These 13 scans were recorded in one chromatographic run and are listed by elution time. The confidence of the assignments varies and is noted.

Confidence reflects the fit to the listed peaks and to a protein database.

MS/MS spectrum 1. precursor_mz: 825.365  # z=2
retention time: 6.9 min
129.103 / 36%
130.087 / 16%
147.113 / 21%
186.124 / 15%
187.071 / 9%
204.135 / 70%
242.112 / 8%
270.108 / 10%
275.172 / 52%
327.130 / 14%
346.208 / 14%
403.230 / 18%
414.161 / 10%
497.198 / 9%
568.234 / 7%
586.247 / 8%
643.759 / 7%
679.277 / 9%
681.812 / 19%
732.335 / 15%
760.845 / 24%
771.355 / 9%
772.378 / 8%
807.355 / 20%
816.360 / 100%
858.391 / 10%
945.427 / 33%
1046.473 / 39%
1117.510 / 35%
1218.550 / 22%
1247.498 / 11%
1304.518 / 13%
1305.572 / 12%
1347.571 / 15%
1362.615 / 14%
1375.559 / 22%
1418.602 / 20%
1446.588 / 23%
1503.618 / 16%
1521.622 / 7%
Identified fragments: nothing assigned
Candidate: not identified
Precursor neutral mass: 1648.715 Da

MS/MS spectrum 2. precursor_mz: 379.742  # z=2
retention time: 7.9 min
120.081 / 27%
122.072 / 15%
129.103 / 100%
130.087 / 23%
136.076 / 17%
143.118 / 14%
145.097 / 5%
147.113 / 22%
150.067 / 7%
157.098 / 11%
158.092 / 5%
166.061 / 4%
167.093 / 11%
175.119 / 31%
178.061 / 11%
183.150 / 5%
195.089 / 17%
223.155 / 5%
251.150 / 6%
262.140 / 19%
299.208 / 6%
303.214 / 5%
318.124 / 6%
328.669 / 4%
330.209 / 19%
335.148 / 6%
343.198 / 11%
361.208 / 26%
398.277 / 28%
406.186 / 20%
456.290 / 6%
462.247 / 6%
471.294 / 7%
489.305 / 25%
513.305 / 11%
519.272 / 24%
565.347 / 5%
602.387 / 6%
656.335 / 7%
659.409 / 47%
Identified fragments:
147.113: y1
262.140: y2
361.208: y3
489.305: y4
602.387: y5
659.409: y6
330.209: y6(2+)
157.098: b2
398.277: b4
130.087: y1-17
343.198: y3-18
471.294: y4-18
129.103: a2
299.208: int(GIK)
Candidate: VGIKVDK (99%)
Mods: none
Formula: C34H63N9O10
Intensity explained: 56%
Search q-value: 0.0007
Precursor neutral mass: 757.469 Da
Order taken from the database: none

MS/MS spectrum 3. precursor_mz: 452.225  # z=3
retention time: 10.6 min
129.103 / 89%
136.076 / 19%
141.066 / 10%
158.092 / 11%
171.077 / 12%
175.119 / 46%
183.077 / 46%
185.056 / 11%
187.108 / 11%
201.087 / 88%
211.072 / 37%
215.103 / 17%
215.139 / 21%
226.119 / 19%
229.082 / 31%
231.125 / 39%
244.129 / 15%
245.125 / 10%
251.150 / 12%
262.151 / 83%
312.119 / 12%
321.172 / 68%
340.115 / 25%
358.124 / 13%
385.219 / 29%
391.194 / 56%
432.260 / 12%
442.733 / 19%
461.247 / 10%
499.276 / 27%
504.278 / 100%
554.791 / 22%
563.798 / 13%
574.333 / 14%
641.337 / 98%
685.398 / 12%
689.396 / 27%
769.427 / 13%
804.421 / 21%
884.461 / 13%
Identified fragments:
175.119: y1
262.151: y2
391.194: y3
504.278: y4
641.337: y5
321.172: y5(2+)
769.427: y6
385.219: y6(2+)
884.461: y7
442.733: y7(2+)
499.276: y8(2+)
563.798: y9(2+)
229.082: b2
358.124: b3
158.092: y1-17
245.125: y2-17
244.129: y4-17(2+)
554.791: y9-18(2+)
211.072: b2-18
340.115: b3-18
201.087: a2
251.150: int(HL)
Candidate: (+26)-DSELDKHLESR (90%)
Mods: an acetaldehyde adduct on the N-terminus
Intensity explained: 67%
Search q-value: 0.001
Organism: Homo sapiens
Precursor neutral mass: 1353.653 Da
Order taken from the database: D1-S2

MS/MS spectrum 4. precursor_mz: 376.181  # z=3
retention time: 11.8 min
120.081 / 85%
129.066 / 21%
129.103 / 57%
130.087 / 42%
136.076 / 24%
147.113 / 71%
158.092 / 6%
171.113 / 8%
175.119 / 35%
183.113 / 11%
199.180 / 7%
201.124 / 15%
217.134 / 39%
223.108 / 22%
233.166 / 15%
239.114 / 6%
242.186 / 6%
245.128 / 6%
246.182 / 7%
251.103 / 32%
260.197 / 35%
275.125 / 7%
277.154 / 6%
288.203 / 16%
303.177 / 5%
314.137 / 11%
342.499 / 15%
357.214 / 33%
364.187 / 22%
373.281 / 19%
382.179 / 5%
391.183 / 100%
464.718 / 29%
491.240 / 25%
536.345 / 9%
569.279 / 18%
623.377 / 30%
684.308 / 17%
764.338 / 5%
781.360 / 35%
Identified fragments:
175.119: y1
569.279: y5
684.308: y6
781.360: y7
391.183: y7(2+)
464.718: y8(2+)
342.499: y9(3+)
158.092: y1-17
764.338: y7-17
382.179: y7-18(2+)
171.113: a2
120.081: imm. F
Candidate: TPFPDSST(-h2o)HR (35%) / TPFPDS(-h2o)STHR (25%) / TPFPDSS(-h2o)THR (25%)
The fragments leave the site open.
Organism: Homo sapiens
Precursor neutral mass: 1125.521 Da

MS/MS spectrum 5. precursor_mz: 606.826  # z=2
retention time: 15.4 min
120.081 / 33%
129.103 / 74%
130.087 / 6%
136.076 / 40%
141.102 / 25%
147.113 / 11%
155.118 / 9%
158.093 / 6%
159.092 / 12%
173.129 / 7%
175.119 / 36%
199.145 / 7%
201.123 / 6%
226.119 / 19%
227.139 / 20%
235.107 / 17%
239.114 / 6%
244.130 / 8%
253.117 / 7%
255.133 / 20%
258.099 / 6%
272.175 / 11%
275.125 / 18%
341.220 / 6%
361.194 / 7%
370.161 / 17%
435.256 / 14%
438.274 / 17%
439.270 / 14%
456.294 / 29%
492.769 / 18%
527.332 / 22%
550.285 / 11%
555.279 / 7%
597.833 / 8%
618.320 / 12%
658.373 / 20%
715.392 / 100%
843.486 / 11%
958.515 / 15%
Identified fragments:
175.119: y1
456.294: y4
527.332: y5
658.373: y6
715.392: y7
843.486: y8
958.515: y9
255.133: b2
370.161: b3
555.279: b5
158.093: y1-17
439.270: y4-17
227.139: a2
244.130: int(DK)
Candidate: (+26)-IDDKGMAPALR (85%)
Mods: an acetaldehyde adduct on the N-terminus
Intensity explained: 44%
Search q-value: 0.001
Organism: Homo sapiens
Precursor neutral mass: 1211.637 Da
Order taken from the database: I1-D2, P8-L10

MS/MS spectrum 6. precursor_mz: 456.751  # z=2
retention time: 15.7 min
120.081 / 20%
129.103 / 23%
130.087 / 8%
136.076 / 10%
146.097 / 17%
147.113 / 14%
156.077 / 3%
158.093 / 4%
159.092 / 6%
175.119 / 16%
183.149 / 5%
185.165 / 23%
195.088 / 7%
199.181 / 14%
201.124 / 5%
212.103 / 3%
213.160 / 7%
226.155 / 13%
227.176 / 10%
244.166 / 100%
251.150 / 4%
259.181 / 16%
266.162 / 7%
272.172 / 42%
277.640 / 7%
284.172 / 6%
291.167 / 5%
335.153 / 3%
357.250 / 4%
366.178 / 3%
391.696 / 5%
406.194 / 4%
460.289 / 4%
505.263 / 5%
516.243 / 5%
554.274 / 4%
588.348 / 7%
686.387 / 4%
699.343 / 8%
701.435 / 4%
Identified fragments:
147.113: y1
284.172: y2
516.243: b4
129.103: y1-18
130.087: y1-17
266.162: y2-18
259.181: a2
120.081: imm. F
Candidate: (+26)-LFNDIHK (70%)
Precursor neutral mass: 911.487 Da

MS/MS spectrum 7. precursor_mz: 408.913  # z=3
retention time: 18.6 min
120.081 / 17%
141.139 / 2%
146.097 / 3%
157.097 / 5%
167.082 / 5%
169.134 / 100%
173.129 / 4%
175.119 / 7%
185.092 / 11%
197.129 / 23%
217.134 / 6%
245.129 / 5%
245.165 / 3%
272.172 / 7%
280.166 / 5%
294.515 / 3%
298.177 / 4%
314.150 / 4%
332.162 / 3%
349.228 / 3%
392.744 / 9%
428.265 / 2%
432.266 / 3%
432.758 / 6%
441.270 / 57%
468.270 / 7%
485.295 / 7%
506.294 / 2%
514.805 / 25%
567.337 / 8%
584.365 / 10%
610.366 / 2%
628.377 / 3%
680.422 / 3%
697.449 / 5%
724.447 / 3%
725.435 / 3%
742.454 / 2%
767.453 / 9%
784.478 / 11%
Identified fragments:
175.119: y1
272.172: y2
428.265: y3
697.449: y5
349.228: y5(2+)
680.422: y5-17
468.270: b8-17(2+)
Candidate: SHSSKRIRPR with an M+1 precursor (30%) / SHSKSRIRPR with an M+1 precursor (5%)
The peaks leave doubt about the order of one residue pair.
Precursor neutral mass: 1223.717 Da (M+1 peak)

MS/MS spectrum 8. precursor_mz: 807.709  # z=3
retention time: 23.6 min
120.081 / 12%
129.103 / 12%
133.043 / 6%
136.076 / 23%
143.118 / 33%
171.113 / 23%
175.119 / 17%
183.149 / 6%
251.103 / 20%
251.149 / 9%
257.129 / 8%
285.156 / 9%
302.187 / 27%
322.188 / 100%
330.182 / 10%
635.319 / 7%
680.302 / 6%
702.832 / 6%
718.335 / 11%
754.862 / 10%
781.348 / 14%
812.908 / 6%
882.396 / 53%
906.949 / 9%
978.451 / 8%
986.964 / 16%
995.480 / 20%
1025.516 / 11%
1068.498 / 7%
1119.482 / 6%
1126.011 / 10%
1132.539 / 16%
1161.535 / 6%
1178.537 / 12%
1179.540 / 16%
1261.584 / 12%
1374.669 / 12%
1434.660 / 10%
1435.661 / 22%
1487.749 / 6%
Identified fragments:
175.119: y1
322.188: y2
680.302: y5
781.348: y6
882.396: y7
995.480: y8
1132.539: y9
1261.584: y10
1374.669: y11
1487.749: y12
812.908: y13(2+)
906.949: y15(2+)
986.964: y16(2+)
1068.498: y17(2+)
1126.011: y18(2+)
1161.535: y19(2+)
171.113: b2
978.451: y8-17
143.118: a2
251.149: int(HL)
120.081: imm. F
133.043: imm. C(cam)
136.076: imm. Y
Candidate: VAN(deam)YC(cam)STHLLEHITTNEDFR (95%)
Mods: deamidation on N3 and carbamidomethylation on C5
Formula: C104H157N29O36S
Intensity explained: 68%
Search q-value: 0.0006
Organism: Homo sapiens
Precursor neutral mass: 2420.105 Da
Order taken from the database: S6-T7, N16-D18

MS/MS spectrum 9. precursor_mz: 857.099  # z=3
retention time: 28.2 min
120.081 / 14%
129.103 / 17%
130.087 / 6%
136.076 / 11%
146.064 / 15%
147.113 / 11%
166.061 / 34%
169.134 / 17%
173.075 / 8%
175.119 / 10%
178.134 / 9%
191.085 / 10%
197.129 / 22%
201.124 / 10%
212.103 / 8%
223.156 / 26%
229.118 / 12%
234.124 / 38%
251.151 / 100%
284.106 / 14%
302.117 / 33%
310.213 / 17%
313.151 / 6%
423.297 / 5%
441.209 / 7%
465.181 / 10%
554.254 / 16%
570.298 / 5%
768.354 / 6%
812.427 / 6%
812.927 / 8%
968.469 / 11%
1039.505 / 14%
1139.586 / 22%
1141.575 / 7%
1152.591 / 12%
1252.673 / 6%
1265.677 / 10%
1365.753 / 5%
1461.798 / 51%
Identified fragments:
147.113: y1
1139.586: y10
570.298: y10(2+)
1252.673: y11
1365.753: y12
302.117: b2
465.181: b3
129.103: y1-18
130.087: y1-17
284.106: b2-18
146.064: a1
313.151: int(PNT)
441.209: int(PNTQ)
120.081: imm. F
136.076: imm. Y
Candidate: (+26)-M(ox)QYAPNTQVEILPQGHESPIFK (35%)
Precursor neutral mass: 2568.275 Da

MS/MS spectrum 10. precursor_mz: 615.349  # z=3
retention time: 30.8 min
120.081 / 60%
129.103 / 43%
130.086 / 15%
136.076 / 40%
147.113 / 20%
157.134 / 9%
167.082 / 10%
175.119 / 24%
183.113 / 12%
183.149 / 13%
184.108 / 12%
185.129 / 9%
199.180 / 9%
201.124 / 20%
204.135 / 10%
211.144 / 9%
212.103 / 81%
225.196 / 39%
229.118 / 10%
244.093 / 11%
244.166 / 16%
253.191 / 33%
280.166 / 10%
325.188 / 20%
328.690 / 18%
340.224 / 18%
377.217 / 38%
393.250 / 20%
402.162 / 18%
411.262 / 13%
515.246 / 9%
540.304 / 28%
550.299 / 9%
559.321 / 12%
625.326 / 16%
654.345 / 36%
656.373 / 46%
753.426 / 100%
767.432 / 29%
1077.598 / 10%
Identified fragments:
147.113: y1
204.135: y2
559.321: y7
280.166: y7(2+)
656.373: y8
328.690: y8(2+)
753.426: y9
377.217: y9(2+)
1077.598: y12
253.191: b2
340.224: b3
411.262: b4
540.304: b5
654.345: b6
767.432: b7
129.103: y1-18
130.086: y1-17
393.250: b4-18
225.196: a2
157.134: int(LA-28)
183.113: int(LS-18)
183.149: int(IP-28)
184.108: int(PN-28)
185.129: int(LA)
201.124: int(LS)
211.144: int(IP)
212.103: int(PN)
244.093: int(EN)
325.188: int(NIP)
402.162: int(SAEN)
Candidate: (+26)-ILSAENIPNLPPGGGLAGK (90%)
Mods: an acetaldehyde adduct on the N-terminus
Intensity explained: 79%
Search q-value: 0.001
Organism: Homo sapiens
Precursor neutral mass: 1843.025 Da
Order taken from the database: I1-L2, P8-L10, G13-A17

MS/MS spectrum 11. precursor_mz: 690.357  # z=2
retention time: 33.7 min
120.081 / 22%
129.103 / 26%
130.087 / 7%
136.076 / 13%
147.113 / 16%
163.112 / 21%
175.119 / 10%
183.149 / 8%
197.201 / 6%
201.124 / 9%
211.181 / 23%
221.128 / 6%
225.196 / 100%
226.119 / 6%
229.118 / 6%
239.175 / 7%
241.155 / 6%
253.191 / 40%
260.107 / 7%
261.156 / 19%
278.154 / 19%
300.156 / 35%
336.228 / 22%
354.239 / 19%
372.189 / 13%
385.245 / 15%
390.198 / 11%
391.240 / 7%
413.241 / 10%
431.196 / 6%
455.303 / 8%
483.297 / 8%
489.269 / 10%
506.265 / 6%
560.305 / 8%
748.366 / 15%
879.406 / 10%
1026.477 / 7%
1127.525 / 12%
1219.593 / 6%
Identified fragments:
147.113: y1
261.156: y2
390.198: y3
489.269: y4
560.305: y5
748.366: y7
879.406: y8
1026.477: y9
1127.525: y10
253.191: b2
354.239: b3
129.103: y1-18
130.087: y1-17
372.189: y3-18
336.228: b3-18
483.297: b4-18
225.196: a2
201.124: int(VE-28)
229.118: int(VE)
260.107: int(GMA)
300.156: int(AVE)
431.196: int(MAVE)
120.081: imm. F
Candidate: (+26)-LLTFMGMAVENK (85%)
Mods: an acetaldehyde adduct on the N-terminus
Intensity explained: 71%
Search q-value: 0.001
Organism: Homo sapiens
Precursor neutral mass: 1378.699 Da
Order taken from the database: L1-L2, G6-M7

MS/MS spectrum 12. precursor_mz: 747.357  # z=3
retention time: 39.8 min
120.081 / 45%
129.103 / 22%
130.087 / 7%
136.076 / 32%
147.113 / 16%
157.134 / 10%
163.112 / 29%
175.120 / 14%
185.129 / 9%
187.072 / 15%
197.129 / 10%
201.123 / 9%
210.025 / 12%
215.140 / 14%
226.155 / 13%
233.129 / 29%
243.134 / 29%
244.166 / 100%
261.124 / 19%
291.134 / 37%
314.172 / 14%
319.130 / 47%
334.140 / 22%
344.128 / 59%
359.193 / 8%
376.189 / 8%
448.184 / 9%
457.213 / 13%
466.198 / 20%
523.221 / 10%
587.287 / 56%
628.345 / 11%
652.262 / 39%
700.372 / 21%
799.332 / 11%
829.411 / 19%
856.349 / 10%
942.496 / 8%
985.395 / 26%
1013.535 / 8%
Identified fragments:
147.113: y1
244.166: y2
359.193: y3
587.287: y5
700.372: y6
829.411: y7
942.496: y8
1013.535: y9
319.130: b2
466.198: b3
523.221: b4
652.262: b5
799.332: b6
856.349: b7
985.395: b8
129.103: y1-18
130.087: y1-17
226.155: y2-18
448.184: b3-18
291.134: a2
157.134: int(AI-28)
185.129: int(AI)
187.072: int(GE)
215.140: int(EI-28)
243.134: int(EI)
314.172: int(IEA)
334.140: int(FGE)
344.128: int(PMD)
457.213: int(LPMD)
120.081: imm. F
136.076: imm. Y
Candidate: (+26)-EYFGEFGEIEAIELPMDPK (90%)
Mods: an acetaldehyde adduct on the N-terminus
Intensity explained: 84%
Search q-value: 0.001
Organism: Homo sapiens
Precursor neutral mass: 2239.049 Da
Order taken from the database: E1-Y2, I9-E10, P15-M16

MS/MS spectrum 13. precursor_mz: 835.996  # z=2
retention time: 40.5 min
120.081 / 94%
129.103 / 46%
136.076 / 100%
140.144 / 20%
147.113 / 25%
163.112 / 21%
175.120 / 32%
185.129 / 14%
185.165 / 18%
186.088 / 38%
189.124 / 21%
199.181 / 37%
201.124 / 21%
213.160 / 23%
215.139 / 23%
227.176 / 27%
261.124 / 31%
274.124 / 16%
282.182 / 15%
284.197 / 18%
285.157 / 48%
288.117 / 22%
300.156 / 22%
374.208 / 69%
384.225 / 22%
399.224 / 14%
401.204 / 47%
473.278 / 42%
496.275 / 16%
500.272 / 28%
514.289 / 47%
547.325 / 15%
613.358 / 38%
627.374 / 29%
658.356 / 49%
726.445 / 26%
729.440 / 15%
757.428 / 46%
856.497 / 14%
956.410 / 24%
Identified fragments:
189.124: y2
473.278: y5
227.176: b2
514.289: b5
627.374: b6
726.445: b7
399.224: y4-17
496.275: b5-18
199.181: a2
284.197: int(ALV)
285.157: int(VGQ)
300.156: int(DAL)
374.208: int(PYL)
384.225: int(VGQV)
401.204: int(LTDA)
658.356: int(PYLVGQ)
136.076: imm. Y
Candidate: ILTDALVPYLVGQVVA (70%)
Precursor neutral mass: 1669.977 Da

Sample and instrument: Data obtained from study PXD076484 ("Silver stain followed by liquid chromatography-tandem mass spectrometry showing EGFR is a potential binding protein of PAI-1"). Organism: Homo sapiens. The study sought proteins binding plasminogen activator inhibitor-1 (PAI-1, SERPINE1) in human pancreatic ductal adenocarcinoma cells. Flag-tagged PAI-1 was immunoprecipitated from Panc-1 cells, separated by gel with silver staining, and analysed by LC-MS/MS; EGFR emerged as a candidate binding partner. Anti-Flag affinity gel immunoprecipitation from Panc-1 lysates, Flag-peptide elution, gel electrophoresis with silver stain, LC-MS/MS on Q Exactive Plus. Conditions of this sample: strain: Panc-1; material: pancreatic ductal adenocarcinoma cells; treatment: pull-down with bait Flag-PAI-1; extract: anti-Flag immunoprecipitate. Proteolytic enzyme: trypsin. Mass spectrometer Q Exactive Plus, fragmentation HCD.